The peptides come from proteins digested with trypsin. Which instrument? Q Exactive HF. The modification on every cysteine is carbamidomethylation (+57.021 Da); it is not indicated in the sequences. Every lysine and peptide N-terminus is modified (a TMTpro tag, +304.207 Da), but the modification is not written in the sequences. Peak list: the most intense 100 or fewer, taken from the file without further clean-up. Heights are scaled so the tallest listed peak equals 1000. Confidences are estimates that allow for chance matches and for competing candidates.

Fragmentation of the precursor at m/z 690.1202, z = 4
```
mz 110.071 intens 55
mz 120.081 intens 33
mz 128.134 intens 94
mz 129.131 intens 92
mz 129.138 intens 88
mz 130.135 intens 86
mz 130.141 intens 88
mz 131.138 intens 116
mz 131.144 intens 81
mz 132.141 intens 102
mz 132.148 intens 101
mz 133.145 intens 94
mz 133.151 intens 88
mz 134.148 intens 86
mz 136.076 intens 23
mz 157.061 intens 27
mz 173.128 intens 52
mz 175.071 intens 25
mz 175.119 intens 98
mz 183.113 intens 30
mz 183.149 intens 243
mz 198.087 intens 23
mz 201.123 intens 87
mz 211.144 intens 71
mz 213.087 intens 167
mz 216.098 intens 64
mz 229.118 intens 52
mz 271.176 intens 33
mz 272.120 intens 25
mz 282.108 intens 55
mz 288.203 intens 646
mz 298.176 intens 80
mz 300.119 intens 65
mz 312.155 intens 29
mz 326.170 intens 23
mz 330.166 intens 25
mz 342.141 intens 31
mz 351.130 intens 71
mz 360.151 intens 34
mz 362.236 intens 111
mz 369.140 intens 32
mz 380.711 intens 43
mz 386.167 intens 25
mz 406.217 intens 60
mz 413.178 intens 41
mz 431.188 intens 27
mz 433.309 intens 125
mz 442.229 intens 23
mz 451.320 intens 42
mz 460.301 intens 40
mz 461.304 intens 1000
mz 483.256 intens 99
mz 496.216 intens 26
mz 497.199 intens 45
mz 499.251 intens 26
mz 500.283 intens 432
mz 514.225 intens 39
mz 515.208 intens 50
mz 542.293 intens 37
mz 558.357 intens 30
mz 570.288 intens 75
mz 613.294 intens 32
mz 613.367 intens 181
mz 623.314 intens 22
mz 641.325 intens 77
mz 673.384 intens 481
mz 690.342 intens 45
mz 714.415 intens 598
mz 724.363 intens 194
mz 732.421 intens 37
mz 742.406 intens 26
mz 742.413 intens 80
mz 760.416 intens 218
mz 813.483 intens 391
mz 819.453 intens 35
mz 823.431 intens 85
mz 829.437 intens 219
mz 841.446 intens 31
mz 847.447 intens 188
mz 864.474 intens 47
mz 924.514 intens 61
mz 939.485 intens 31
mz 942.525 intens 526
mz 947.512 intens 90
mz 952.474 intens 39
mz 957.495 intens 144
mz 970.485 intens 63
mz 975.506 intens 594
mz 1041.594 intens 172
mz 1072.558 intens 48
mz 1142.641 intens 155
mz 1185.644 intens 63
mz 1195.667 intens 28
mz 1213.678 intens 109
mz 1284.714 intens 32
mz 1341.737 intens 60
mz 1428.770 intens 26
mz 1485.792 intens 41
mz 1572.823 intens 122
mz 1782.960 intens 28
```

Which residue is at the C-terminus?
R = arginine.

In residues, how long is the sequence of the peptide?
It contains 25 residues.

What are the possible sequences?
{"GVPDSSQPISGSGAATVEVTLPDLR": "99%"}

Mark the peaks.
128.134	tag reporter
129.131	tag reporter
129.138	tag reporter
130.135	tag reporter
130.141	tag reporter
131.138	tag reporter
131.144	tag reporter
132.141	tag reporter
132.148	tag reporter
133.145	tag reporter
133.151	tag reporter
134.148	tag reporter
157.061	internal SS-18
173.128	internal IS-28
175.071	internal SS
175.119	y1
183.113	internal IS-18
183.149	internal PI-28
198.087	internal SQ-18
201.123	internal IS
211.144	internal PI
213.087	internal PD
216.098	internal SQ
229.118	internal VE
271.176	y2-17
282.108	internal PDS-18
288.203	y2
298.176	internal PIS
300.119	internal PDS
312.155	internal VPD
326.170	internal LPD
330.166	internal TVE
362.236	b1
433.309	a2
442.229	internal PISGS
461.304	b2
483.256	y4-17
499.251	internal PISGSG
500.283	y4
515.208	internal PDSSQ
558.357	b3
613.367	y5
673.384	b4
714.415	y6
732.421	a5
742.406	b5-18
760.416	b5
813.483	y7
819.453	a6
829.437	b6-18
847.447	b6
924.514	y8-18
942.525	y8
947.512	a7
957.495	b7-18
975.506	b7
1041.594	y9
1072.558	b8
1142.641	y10
1185.644	b9
1195.667	y11-18
1213.678	y11
1284.714	y12
1341.737	y13
1428.770	y14
1485.792	y15
1572.823	y16
1782.960	y18

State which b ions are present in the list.
b1, b2, b3, b4, b5, b6, b7, b8 and b9.

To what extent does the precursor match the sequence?
Calculated m/z 690.1202 implies an error of 0.0 ppm.